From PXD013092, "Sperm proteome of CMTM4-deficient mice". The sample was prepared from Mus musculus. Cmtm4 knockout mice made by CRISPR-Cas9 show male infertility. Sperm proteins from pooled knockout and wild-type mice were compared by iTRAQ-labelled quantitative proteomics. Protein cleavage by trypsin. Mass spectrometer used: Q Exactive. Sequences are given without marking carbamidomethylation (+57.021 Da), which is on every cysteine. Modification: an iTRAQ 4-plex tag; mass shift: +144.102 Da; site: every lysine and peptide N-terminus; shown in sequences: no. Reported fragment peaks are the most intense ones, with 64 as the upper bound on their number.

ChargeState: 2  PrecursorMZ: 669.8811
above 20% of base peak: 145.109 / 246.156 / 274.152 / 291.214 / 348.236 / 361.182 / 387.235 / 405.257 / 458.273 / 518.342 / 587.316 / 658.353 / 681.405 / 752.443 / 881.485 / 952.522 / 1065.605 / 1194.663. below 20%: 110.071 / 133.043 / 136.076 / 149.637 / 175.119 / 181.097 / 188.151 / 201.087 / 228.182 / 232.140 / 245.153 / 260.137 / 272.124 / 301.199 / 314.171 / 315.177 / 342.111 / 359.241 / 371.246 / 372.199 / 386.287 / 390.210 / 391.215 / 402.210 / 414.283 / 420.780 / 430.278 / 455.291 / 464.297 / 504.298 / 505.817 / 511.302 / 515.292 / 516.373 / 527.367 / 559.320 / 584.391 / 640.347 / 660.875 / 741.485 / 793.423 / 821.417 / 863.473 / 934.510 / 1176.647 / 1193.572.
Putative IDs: {"EIAEAYLGGK": "very strong"}
Modified residues: only the fixed ones | Formula: C55[13C]6H99N13[15N]2O18 | Monoisotopic mass: 1337.7435 Da | Precursor error: +3.1 ppm | Share of listed intensity explained: 79% | Cleavages seen: 9 of 9 | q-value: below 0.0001 | Stretches of unproven order: none
Peaks accounted for: 136.076 Imm-Y; 145.109 whole tag; 201.087 int AE; 246.156 a1; 272.124 int AEA; 274.152 b1; 291.214 y1; 314.171 int IAE; 348.236 y2; 359.241 a2; 387.235 b2; 405.257 y3; 430.278 a3; 458.273 b3; 518.342 y4; 559.320 a4; 587.316 b4; 640.347 b5-H2O; 658.353 b5; 660.875 prec-H2O²⁺; 681.405 y5; 752.443 y6; 793.423 a6; 821.417 b6; 863.473 y7-H2O; 881.485 y7; 952.522 y8; 1065.605 y9